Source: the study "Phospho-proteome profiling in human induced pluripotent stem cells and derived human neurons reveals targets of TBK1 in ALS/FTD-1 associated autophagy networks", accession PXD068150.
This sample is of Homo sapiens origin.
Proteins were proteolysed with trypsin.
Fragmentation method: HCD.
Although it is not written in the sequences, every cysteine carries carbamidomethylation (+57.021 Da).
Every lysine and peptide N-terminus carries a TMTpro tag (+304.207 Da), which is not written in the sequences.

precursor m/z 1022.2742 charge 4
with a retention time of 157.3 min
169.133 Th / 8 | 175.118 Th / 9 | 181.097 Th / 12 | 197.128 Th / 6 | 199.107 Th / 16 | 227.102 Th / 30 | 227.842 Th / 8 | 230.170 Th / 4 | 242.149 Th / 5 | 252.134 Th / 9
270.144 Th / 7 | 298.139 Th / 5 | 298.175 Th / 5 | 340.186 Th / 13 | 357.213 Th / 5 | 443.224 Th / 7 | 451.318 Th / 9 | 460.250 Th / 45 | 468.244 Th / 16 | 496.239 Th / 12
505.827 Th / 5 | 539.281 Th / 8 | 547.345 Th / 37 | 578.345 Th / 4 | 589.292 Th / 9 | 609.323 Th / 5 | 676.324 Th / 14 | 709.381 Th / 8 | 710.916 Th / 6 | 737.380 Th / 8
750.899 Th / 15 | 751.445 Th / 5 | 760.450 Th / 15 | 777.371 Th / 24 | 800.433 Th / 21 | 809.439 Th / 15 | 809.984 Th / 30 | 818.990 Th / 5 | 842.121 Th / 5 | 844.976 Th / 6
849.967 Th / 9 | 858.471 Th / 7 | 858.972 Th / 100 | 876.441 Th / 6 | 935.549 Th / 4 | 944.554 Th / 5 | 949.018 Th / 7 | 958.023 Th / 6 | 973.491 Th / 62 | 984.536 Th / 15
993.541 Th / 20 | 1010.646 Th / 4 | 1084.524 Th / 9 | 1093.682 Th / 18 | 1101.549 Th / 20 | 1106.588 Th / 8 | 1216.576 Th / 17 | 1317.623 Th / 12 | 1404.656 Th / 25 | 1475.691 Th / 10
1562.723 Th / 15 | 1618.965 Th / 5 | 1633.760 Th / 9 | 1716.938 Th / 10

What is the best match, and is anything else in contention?
#1 SSVKT(+79.97)PETVVPTAPELQASASTDQPVTSEPTSR (99%)

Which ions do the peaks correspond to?
169.133: int VP-CO; 175.118: y1; 181.097: int PT-H2O; 197.128: int VP; 199.107: int PT; 227.102: int PE; 242.149: int LQ; 252.134: int PTA-H2O; 270.144: int PTA; 298.139: int APE; 298.175: int VPT; 340.186: int PEL; 443.224: y4-NH3; 460.250: y4; 468.244: int PELQ; 496.239: int PTAPE; 505.827: b4++; 539.281: int PELQA; 547.345: b5-H3PO4++; 578.345: b3; 589.292: y5; 609.323: int PTAPEL; 676.324: y6; 709.381: b7++; 710.916: b8-H3PO4++; 750.899: b8-H2O++; 760.450: b9-H3PO4++; 777.371: y7; 800.433: b9-H2O++; 809.439: b9++; 809.984: b10-H3PO4++; 849.967: b10-H2O++; 858.972: b10++; 876.441: y8; 944.554: b13-H3PO4++; 949.018: b12-H2O++; 958.023: b12++; 973.491: y9; 984.536: b13-H2O++; 993.541: b13++; 1010.646: b4; 1084.524: y10-NH3; 1093.682: b5-H3PO4; 1101.549: y10; 1106.588: b15++; 1216.576: y11; 1317.623: y12; 1404.656: y13; 1475.691: y14; 1562.723: y15; 1618.965: b10-H3PO4; 1633.760: y16; 1716.938: b10

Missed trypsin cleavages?
Yes; the enzyme missed 1, after K4.

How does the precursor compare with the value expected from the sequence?
The deviation from the calculated m/z of 1022.2748 is -0.6 ppm.

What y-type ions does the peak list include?
y1, y4, y5, y6, y7, y8, y9, y10, y11, y12, y13, y14, y15 and y16.